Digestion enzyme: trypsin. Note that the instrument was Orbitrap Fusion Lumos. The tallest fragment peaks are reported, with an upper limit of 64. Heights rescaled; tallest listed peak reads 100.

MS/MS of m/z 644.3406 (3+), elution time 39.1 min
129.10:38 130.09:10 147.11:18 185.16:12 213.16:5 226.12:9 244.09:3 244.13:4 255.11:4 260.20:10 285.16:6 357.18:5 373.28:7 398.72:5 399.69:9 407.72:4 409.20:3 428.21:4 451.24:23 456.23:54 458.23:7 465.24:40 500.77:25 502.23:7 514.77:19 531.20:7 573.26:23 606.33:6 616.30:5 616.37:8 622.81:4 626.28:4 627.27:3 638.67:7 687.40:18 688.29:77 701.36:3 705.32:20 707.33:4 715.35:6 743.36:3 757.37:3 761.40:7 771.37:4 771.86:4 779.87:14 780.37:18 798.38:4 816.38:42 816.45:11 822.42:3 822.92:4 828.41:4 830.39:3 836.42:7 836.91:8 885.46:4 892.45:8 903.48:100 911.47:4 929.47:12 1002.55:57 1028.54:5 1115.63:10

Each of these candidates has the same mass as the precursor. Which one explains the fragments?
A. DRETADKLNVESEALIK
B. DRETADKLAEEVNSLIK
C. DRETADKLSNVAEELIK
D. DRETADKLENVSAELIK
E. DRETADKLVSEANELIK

E
Per candidate, the matched b and y ions number 13 for A, 13 for B, 14 for C, 14 for D and 21 for E.

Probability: 0.99
Peak labels:
147.11 → y1
260.20 → y2
373.28 → y3
616.37 → y5
687.40 → y6
816.45 → y7
903.48 → y8
1002.55 → y9
1115.63 → y10
502.23 → b4
573.26 → b5
688.29 → b6
816.38 → b7
929.47 → b8
465.24 → b8++
1028.54 → b9
514.77 → b9++
622.81 → b11++
715.35 → b13++
779.87 → b14++
836.42 → b15++
129.10 → y1-H2O
130.09 → y1-NH3
885.46 → y8-H2O
255.11 → b2-NH3
798.38 → b7-H2O
399.69 → b7-H2O++
911.47 → b8-H2O
456.23 → b8-H2O++
771.37 → b14-NH3++
638.67 → parent-NH3+++
185.16 → internal LV-CO
213.16 → internal LV
244.09 → internal NE
244.13 → internal DK
357.18 → internal NEL
428.21 → internal ANEL
771.86 → b14-NH3++ isotope
780.37 → b14++ isotope
836.91 → b15++ isotope